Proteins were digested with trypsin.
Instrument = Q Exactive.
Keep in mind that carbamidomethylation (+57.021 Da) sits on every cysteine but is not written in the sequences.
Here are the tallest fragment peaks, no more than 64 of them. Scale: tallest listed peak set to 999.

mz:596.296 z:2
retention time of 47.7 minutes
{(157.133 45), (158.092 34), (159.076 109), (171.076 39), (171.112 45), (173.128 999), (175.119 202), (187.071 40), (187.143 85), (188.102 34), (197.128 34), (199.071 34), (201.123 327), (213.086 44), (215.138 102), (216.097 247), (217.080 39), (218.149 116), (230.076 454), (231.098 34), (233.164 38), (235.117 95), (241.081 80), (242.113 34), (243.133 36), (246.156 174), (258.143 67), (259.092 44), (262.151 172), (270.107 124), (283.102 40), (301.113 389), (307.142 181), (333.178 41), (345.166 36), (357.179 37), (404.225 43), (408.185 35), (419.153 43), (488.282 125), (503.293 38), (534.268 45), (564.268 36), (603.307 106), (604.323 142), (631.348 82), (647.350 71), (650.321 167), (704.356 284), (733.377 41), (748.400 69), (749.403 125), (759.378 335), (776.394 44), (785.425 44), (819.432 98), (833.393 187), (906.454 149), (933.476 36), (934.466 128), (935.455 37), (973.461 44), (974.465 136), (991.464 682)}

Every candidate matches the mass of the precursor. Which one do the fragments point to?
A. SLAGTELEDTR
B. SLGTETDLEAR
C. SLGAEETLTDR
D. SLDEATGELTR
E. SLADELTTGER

Pick B, SLGTETDLEAR. b and y ions matched in the spectrum: 3 for A, 9 for B, 5 for C, 3 for D and 3 for E.

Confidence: 99%
Labelled peaks: 158.09 -> y1-NH3 | 159.08 -> internal GT | 171.11 -> internal LG | 173.13 -> a2 | 175.12 -> y1 | 199.07 -> internal TD-H2O | 201.12 -> b2 | 213.09 -> internal TE-H2O | 215.14 -> internal LE-CO | 217.08 -> internal TD | 231.10 -> internal TE | 243.13 -> internal LE | 246.16 -> y2 | 258.14 -> b3 | 488.28 -> y4 | 603.31 -> y5 | 704.36 -> y6 | 833.39 -> y7 | 973.46 -> y9-H2O | 991.46 -> y9